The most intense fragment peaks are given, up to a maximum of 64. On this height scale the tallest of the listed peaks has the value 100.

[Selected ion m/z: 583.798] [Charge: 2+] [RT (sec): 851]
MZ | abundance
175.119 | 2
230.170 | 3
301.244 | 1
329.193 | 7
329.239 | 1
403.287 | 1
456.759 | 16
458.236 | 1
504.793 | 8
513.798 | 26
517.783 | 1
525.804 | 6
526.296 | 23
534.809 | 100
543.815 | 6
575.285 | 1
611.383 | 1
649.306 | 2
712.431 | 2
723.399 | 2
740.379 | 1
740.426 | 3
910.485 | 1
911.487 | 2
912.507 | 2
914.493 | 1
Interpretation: (+229.16)-VGS(+79.97)REPGR, probability 99%
Modified residues: a TMT 6/10/11-plex tag on the N-terminus and phosphorylation on S3 | Explained intensity: 55% | Cleavages seen: 4 of 7 | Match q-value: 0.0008 | Organism: Mus musculus | Neutral mass: 1165.581 Da | Order not shown by the fragments: G2-R4, P6-G7
Peak identities: 175.119: y1 | 230.170: tag ion | 301.244: a1 | 329.193: y3 | 329.239: b1 | 458.236: y4 | 534.809: parent-H3PO4²⁺ | 575.285: parent-NH3²⁺ | 611.383: b4-H3PO4 | 740.379: y7-H3PO4 | 740.426: b5-H3PO4

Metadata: The biological source of the sample is Mus musculus. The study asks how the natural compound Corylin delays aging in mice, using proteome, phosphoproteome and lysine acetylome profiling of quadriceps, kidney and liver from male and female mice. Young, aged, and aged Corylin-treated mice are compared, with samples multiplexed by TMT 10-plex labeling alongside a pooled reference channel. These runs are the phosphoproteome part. Recorded for this sample: strain: C57BL/6J; material: quadriceps muscle; extract: TiO2 phosphopeptide enrichment (acetyl-lysine flow-through); sex: male; mixed groups: young, aged, aged + Corylin, pooled reference. Digestion protease: trypsin. Which instrument? Orbitrap Fusion Lumos.